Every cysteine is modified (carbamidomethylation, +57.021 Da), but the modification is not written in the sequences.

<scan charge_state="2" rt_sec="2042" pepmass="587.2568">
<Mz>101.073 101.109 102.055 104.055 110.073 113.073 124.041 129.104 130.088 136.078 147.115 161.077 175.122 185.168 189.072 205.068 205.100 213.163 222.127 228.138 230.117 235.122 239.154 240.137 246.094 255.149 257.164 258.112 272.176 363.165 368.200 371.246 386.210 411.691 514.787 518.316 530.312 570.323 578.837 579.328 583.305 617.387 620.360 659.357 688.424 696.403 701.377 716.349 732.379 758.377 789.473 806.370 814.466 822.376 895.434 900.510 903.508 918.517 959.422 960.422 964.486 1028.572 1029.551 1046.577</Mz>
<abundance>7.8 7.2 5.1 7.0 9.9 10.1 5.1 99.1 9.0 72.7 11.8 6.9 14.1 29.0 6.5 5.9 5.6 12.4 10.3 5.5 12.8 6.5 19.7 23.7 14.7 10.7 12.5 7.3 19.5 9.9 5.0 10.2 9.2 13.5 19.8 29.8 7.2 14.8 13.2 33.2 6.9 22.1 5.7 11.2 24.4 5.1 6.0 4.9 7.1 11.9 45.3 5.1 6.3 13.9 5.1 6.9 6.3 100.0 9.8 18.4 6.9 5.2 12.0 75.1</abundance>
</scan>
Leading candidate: GMYPHYM[Oxidation]MK 55%; or GMYPHYMM[Oxidation]K 45%
Source protein: Glutamine--fructose-6-phosphate aminotransferase [isomerizing] (glmS, A0A2X0QFP9); Location: 248-256
Peaks accounted for (top candidate):
  129.104 y1-H2O
  136.078 immonium Y
  822.376 y6
  411.691 y6++
  758.377 y6-CH4SO
  147.115 y1
  110.073 immonium H
  363.165 y5++
  130.088 y1-NH3
  101.109 immonium K
  104.055 immonium M
  161.077 a2
  189.072 b2

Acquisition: Experimental condition: material: bacterial cells; medium: meat simulation medium; time: exponential growth phase. The protein sample was treated with trypsin for digestion. Fragmentation was carried out by HCD, with Q Exactive HF-X as the instrument.